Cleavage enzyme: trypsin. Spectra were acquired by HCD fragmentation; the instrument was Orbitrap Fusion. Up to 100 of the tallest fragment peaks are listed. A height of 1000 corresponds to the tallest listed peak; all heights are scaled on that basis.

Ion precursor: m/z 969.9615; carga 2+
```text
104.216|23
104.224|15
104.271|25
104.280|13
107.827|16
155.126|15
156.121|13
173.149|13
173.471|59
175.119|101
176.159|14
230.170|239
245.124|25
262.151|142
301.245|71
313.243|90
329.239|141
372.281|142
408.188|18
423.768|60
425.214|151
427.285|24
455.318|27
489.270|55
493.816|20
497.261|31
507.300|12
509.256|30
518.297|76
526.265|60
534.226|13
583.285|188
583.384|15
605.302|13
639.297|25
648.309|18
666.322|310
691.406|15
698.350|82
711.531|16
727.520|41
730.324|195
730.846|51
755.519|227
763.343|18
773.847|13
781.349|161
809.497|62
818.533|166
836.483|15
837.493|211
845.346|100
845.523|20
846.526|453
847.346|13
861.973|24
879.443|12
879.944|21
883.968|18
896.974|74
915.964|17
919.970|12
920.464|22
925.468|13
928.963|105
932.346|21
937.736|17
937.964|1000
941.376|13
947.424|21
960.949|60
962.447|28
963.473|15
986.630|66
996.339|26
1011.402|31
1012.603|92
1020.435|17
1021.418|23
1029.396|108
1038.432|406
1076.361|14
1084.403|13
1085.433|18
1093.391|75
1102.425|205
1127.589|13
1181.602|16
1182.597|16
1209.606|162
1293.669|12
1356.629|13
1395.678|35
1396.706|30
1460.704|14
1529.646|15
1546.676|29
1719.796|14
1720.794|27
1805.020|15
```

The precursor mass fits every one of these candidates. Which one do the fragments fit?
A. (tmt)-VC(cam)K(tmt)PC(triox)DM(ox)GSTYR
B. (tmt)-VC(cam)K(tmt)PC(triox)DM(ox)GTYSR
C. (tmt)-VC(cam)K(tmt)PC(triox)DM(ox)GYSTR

B.

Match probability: 90%
Explained peaks: 937.96 is precursor-CH4SO^2, 846.53 is b3, 666.32 is y6-CH4SO, 230.17 is intact tag, 730.32 is y6, 583.29 is y5, 818.53 is a3, 1209.61 is b6, 781.35 is y7-CH4SO, 425.21 is y3, 262.15 is y2, 329.24 is b1, 1029.40 is y9-CH4SO, 175.12 is y1, 845.35 is y7, 1093.39 is y9, 301.25 is a1, 526.27 is y4, 960.95 is precursor-H2O^2, 489.27 is b2, 1546.68 is y11-CH4SO, 996.34 is y8, 245.12 is y2-NH3, 932.35 is y8-CH4SO, 408.19 is y3-NH3, 1182.60 is a6 M+1, 1181.60 is a6, 1076.36 is y9-NH3, 1356.63 is b7, 605.30 is b6^2